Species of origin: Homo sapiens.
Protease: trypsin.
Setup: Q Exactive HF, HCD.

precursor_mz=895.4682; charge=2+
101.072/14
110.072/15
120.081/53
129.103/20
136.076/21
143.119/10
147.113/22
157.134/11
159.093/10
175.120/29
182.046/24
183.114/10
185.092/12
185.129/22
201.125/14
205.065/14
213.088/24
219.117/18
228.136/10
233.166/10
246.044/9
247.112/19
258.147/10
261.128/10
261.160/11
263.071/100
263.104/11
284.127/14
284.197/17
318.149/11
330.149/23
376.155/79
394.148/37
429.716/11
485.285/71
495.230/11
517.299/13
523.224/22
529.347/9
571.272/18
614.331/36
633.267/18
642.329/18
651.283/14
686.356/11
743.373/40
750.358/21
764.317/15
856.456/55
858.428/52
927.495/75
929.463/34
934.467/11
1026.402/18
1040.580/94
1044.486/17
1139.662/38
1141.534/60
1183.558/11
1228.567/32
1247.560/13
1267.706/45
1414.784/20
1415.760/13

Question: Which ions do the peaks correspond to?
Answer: imm Q (101.072); imm F (120.081); int. LA-CO (157.134); y1 (175.120); int. LA (185.129); int. QV (228.136); int. LF-CO (233.166); int. M(+15.99)L (261.128); int. LF (261.160); b2 (263.071); int. VLA (284.197); b3 (376.155); y4 (485.285); a4 (495.230); b4 (523.224); y5 (614.331); b5 (651.283); b6-CH4SO (686.356); y6 (743.373); b6 (750.358); y7 (856.456); y8 (927.495); b8 (934.467); y9 (1040.580); y11 (1267.706); y12 (1414.784)

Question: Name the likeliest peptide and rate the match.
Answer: DM(+15.99)LFQVLALEEPNVR - 0.99